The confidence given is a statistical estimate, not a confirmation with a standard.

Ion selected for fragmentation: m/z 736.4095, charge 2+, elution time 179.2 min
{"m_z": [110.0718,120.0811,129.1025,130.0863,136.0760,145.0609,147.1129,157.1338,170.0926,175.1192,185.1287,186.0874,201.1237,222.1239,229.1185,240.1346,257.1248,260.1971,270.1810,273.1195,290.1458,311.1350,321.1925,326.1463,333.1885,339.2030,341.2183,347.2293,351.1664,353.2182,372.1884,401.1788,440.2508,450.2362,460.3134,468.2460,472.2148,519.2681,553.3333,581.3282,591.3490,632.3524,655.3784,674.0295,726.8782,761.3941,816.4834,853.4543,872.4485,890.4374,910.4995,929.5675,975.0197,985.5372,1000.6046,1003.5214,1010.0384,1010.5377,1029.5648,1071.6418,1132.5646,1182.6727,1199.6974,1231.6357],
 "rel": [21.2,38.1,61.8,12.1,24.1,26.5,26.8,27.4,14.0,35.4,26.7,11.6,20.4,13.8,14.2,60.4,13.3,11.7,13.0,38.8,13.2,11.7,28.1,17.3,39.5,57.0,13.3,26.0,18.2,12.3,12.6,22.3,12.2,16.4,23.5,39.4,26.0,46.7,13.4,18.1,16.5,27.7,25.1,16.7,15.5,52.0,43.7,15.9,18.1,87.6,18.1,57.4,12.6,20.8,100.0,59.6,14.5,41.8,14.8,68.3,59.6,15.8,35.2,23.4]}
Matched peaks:
- y1 +K, 147.1129
- y2 +L, 260.1971
- y3 +S, 347.2293
- y4 +L, 460.3134
- y7 +NEL, 816.4834
- y8 +L, 929.5675
- y9 +A, 1000.6046
- y10 +A, 1071.6418
- y11 +Q, 1199.6974
- b2 +SG, 145.0609
- b3 +Q, 273.1195
- b4 +Q, 401.1788
- b5 +A, 472.2148
- y1-H2O, 129.1025
- y1-NH3, 130.0863
- y11-NH3, 1182.6727
- y11-H2O++, 591.3490
- y12-H2O++, 655.3784
Top hit: SGQQAALNELLSLK
Posterior probability: 99%
Modifications: none; Chemical formula: C63H110N18O22; Precursor error: +0.2 ppm; Explained intensity: 35%; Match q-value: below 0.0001; Source protein: Zinc finger FYVE domain-containing protein 26 homolog (Sptz, Q9VGP1); Protein positions: 795-808; Measured neutral mass: 1470.804 Da; Residues the ladder does not order: S1-G2, N8-L10

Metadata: Sample: Drosophila melanogaster. Recorded for this sample: strain: S2R+; material: cells; genotype: control knockdown (lacZ dsRNA). The proteins had been digested by trypsin. Note that the data were acquired on Q Exactive Plus with HCD fragmentation.